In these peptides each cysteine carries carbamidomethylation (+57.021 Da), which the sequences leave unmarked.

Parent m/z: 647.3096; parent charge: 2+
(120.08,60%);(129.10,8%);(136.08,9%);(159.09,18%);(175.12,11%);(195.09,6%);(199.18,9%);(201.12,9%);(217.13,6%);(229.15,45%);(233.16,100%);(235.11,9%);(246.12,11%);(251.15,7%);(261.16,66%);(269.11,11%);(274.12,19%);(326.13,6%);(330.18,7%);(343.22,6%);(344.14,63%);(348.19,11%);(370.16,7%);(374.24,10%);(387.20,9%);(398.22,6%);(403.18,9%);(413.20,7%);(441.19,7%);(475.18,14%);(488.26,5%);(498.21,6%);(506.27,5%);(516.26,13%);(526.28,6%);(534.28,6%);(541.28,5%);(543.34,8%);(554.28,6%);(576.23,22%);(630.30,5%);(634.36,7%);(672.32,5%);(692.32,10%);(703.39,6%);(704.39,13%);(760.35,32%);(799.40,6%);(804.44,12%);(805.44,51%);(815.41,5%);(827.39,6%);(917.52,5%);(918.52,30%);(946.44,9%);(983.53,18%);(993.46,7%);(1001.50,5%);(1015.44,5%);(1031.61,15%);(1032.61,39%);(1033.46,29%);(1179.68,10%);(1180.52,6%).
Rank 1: IFSWLATMHGM, secure, 99%
Modified residues: none | Molecular formula: C60H88N14O14S2 | Error: +0.0 ppm | Matched intensity: 47% | Observed mass: 1292.605 Da | Specificity: one end was not made by the enzyme | Residues whose order the peaks leave open: I1-F2, L5-A6, H9-M11
Annotated peaks:
344.14 → y3
475.18 → y4
576.23 → y5
760.35 → y7
1033.46 → y9
261.16 → b2
348.19 → b3
326.13 → y3-H2O
330.18 → b3-H2O
516.26 → b4-H2O
233.16 → a2
195.09 → HG internal
235.11 → FS internal
246.12 → SW-CO internal
269.11 → MH internal
274.12 → SW internal
370.16 → TMH internal
387.20 → SWL internal
441.19 → ATMH internal
159.09 → imm. W

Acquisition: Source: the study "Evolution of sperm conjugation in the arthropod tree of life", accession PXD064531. Sample conditions: organism: Cuerna striata; material: spermatostyles (pooled from several males); extract: SDS-PAGE gel slice, in-gel tryptic digest; fraction: gel slice 2. The protease here was trypsin. Instrument | Orbitrap Fusion Lumos.